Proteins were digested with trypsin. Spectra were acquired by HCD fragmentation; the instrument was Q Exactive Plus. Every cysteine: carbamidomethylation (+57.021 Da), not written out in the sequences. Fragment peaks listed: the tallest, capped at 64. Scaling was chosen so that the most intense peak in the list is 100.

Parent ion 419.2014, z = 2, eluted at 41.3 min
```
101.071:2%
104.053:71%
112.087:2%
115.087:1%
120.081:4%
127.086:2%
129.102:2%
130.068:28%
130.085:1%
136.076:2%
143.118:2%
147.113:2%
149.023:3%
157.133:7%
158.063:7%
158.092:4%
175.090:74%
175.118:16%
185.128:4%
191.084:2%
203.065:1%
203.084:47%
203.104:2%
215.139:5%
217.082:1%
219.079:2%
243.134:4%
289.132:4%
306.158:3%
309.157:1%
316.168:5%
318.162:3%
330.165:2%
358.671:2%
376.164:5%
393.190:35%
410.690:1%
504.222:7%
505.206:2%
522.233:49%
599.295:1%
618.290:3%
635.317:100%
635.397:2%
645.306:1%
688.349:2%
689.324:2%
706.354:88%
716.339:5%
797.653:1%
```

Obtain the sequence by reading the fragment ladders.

For the precursor at m/z 419.2014 in charge state 2+, the neutral mass is 836.388 Da.

The y series goes from the C-terminus, and its starting value is water plus a proton (19.018):
y1 175.118: +156.100 = R
y2 306.158: +131.040 = M
y3 393.190: +87.032 = S
y4 522.233: +129.043 = E
y5 635.317: +113.084 = L/I
y6 706.354: +71.037 = A
Delta mass, final y ion to intact peptide (MH+): 131.04 = M

b series (read from the N-terminus; start 1.007, a proton):
b2 203.084: +202.077 = a gap that may be A + M, or D + S, or T + T (this step gives no order)
b3 316.168: +113.084 = L/I

The spectrum is assigned to MALESMR, calculated mass 836.388 Da. Caveat: nothing in these steps tells L from I.

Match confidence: very high
Annotation: 175.118 = y1 | 306.158 = y2 | 393.190 = y3 | 522.233 = y4 | 635.317 = y5 | 318.162 = y5 2+ | 706.354 = y6 | 203.084 = b2 | 316.168 = b3 | 158.092 = y1-NH3 | 289.132 = y2-NH3 | 376.164 = y3-NH3 | 504.222 = y4-H2O | 505.206 = y4-NH3 | 618.290 = y5-NH3 | 309.157 = y5-H2O 2+ | 688.349 = y6-H2O | 689.324 = y6-NH3 | 175.090 = a2 | 410.690 = parent-NH3 2+ | 157.133 = internal-AL-CO | 185.128 = internal-AL | 191.084 = internal-SM-CO | 215.139 = internal-LE-CO | 217.082 = internal-ES | 219.079 = internal-SM | 243.134 = internal-LE | 330.165 = internal-LES | 104.053 = imm. M | 112.087 = imm. R-NH3